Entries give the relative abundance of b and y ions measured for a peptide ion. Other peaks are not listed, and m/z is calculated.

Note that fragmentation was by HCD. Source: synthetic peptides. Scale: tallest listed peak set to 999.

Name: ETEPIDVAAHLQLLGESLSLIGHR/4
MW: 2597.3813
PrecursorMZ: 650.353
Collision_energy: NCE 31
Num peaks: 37
175.119 157 y1
231.098 200 b2
241.645 58 y4^2+
298.187 57 y5^2+
312.178 100 y2
341.703 156 y6^2+
360.140 72 b3
369.199 696 y3
398.245 89 y7^2+
441.761 145 y8^2+
482.283 643 y4
534.793 107 y10^2+
558.321 51 y15^3+
582.000 61 y16^3+
591.336 113 y11^2+
595.367 289 y5
605.679 255 y17^3+
638.702 223 y18^3+
647.878 66 y12^2+
677.044 641 y19^3+
682.399 842 y6
711.907 56 y13^2+
714.739 247 y20^3+
747.090 999 y21^3+
765.912 48 b14^2+
768.449 101 y14^2+
795.484 188 y7
836.978 99 y15^2+
872.497 88 y16^2+
882.516 249 y8
908.015 170 y17^2+
957.550 95 y18^2+
1011.558 53 y9
1015.063 242 y19^2+
1068.580 322 y10
1071.605 75 y20^2+
1181.664 92 y11

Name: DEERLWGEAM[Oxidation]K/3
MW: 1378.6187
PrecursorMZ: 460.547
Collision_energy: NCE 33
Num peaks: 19
147.113 999 y1
245.077 125 b2
265.614 59 b4^2+
294.148 133 y2
365.185 247 y3
374.119 17 b3
415.196 66 b6^2+
443.706 48 b7^2+
494.228 59 y4
503.761 93 y8^2+
530.221 303 b4
551.249 408 y5
568.282 293 y9^2+
632.803 56 y10^2+
643.305 171 b5
737.329 50 y6
829.384 22 b6
850.413 23 y7
886.405 20 b7

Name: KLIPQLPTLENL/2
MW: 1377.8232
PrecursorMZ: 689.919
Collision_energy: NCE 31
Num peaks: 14
132.102 116 y1
242.186 63 b2
246.145 338 y2
355.270 999 b3
375.187 35 y3
580.382 163 b5
686.372 427 y6
693.466 665 b6
799.456 101 y7
891.566 258 b8
1004.650 306 b9
1024.567 338 y9
1133.693 399 b10
1247.736 67 b11

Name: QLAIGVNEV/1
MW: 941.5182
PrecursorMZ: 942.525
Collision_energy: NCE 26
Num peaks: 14
242.150 470 b2
247.129 36 y2
313.187 999 b3
361.172 474 y3
426.271 565 b4
460.240 76 y4
483.293 361 b5
517.262 330 y5
582.361 768 b6
630.346 999 y6
696.404 246 b7
701.383 511 y7
814.467 49 y8
825.446 454 b8